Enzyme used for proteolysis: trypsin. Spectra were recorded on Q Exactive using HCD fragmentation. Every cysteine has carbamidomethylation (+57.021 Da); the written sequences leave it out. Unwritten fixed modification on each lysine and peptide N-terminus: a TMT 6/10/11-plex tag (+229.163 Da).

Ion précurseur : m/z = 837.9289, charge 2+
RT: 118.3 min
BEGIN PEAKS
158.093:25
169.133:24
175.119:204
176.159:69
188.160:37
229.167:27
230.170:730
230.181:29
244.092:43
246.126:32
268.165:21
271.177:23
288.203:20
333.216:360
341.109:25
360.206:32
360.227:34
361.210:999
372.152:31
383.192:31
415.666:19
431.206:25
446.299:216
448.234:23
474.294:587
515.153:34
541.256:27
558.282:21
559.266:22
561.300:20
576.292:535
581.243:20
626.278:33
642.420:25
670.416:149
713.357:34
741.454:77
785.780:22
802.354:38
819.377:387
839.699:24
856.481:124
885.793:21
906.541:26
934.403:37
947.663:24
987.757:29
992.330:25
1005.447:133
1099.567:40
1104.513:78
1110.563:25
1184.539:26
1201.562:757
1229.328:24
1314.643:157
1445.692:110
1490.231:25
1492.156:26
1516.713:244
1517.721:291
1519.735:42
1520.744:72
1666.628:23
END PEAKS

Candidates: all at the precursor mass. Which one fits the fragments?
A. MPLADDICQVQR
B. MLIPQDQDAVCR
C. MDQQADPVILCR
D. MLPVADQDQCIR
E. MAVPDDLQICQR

The peptide is MLPVADQDQCIR (D). Ion matches (b and y): 4 for A, 5 for B, 4 for C, 16 for D and 5 for E.

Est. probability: 0.99
What each peak is:
  361.21 b1
  1201.56 y10
  230.17 whole tag
  474.29 b2
  576.29 y4
  819.38 y6
  333.22 a1
  446.30 a2
  175.12 y1
  1314.64 y11
  670.42 b4
  1005.45 y8
  856.48 b6
  1104.51 y9
  741.45 b5
  244.09 int. DQ
  1099.57 b8
  802.35 y6-NH3
  934.40 y7
  626.28 int. PVADQD
  372.15 int. QDQ
  383.19 int. PVAD
  1184.54 y10-NH3
  642.42 a4
  431.21 y3-NH3
  158.09 y1-NH3
  271.18 y2-NH3
  448.23 y3
  559.27 y4-NH3
  268.17 int. PVA
  558.28 y4-H2O
  288.20 y2